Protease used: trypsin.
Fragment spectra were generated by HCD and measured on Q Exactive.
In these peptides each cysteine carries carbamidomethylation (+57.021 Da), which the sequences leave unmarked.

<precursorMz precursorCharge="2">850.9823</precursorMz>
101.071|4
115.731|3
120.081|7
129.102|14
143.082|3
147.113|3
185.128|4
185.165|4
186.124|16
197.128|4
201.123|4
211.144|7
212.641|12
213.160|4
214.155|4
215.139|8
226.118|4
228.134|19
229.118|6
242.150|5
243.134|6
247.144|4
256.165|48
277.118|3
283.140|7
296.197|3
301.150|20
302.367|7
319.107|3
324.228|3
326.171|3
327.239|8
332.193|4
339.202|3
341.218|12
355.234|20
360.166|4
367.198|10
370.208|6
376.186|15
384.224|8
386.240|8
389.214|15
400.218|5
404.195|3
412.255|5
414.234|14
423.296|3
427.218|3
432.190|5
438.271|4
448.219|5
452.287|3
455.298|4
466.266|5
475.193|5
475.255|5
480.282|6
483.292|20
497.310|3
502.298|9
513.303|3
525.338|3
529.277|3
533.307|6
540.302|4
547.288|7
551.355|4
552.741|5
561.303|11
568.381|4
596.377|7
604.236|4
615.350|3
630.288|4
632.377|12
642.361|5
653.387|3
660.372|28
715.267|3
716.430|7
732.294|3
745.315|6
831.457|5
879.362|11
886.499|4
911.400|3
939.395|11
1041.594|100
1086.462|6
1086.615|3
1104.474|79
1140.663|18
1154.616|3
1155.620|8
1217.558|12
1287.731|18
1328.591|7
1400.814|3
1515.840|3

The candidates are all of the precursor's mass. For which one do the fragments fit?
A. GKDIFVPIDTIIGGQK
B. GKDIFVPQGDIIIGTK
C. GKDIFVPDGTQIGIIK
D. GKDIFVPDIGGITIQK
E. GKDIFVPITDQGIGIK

Best fit: A
Matched b and y ions stand at 16 for A, 13 for B, 11 for C, 12 for D and 12 for E.

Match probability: 99%
Explained peaks: 101.071 [imm(Q)]; 120.081 [imm(F)]; 129.102 [y1-H2O]; 147.113 [y1]; 186.124 [b2]; 228.134 [int(IGG)]; 283.140 [b3-H2O]; 301.150 [b3]; 326.171 [int(PID)]; 332.193 [y3]; 341.218 [int(IIGG)]; 376.186 [int(DIF)]; 386.240 [a4]; 389.214 [y4]; 414.234 [b4]; 427.218 [int(PIDT)]; 475.255 [int(DIFV)]; 502.298 [y5]; 533.307 [a5]; 540.302 [int(PIDTI)]; 561.303 [b5]; 632.377 [a6]; 642.361 [b6-H2O]; 653.387 [int(PIDTII)]; 660.372 [b6]; 716.430 [y7]; 831.457 [y8]; 1041.594 [y10]; 1140.663 [y11]; 1287.731 [y12]; 1400.814 [y13]; 1515.840 [y14]